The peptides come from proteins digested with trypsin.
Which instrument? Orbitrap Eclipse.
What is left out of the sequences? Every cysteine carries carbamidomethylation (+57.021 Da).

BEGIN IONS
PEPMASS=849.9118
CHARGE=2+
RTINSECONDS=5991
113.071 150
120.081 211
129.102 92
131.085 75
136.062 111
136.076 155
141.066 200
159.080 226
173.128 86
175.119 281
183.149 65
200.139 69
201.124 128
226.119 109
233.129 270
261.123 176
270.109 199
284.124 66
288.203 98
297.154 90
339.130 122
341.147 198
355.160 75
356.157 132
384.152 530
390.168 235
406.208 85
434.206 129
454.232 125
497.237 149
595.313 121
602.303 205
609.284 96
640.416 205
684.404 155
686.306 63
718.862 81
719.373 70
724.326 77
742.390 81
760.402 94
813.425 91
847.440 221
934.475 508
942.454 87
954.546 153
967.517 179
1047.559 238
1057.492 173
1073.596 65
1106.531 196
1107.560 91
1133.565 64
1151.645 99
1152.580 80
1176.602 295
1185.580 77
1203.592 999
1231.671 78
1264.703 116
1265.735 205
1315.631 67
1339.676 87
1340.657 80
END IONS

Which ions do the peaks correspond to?
120.08: imm. F; 136.08: imm. Y; 175.12: y_1; 288.20: y_2; 390.17: int(PYE); 718.86: y_12^2; 847.44: y_7; 934.48: y_8; 1047.56: y_9; 1176.60: y_10; 1339.68: y_11

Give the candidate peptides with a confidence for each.
FDPYELSSTQGWLR
ID confidence: 99%
Competing matches: none